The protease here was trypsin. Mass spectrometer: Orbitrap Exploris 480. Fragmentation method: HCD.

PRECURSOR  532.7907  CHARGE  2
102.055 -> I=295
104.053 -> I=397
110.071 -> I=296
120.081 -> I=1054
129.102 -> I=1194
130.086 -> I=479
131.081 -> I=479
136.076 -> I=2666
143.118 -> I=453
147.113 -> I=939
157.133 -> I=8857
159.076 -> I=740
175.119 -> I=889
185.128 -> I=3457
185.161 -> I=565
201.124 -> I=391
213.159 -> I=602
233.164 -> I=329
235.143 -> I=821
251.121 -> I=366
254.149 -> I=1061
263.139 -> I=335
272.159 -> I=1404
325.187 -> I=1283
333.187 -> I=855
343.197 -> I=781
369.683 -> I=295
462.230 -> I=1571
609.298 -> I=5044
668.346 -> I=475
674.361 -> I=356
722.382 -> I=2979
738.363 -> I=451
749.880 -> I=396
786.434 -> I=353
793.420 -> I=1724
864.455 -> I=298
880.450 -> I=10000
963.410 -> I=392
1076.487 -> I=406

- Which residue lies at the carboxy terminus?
  Arginine (R)

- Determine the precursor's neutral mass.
  1063.567 Da, found by subtracting 1.00728 from the m/z and multiplying the difference by 2.

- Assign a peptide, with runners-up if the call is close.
  AISALFETGR [99%]

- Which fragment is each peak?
  102.06	immonium E
120.08	immonium F
131.08	int SA-CO
157.13	a2
159.08	int SA
175.12	y1
185.13	b2
201.12	int IS
254.15	b3-H2O
272.16	b3
325.19	b4-H2O
333.19	y3
343.20	b4
462.23	y4
609.30	y5
722.38	y6
793.42	y7
880.45	y8

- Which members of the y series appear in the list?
  y1, y3, y4, y5, y6, y7 and y8.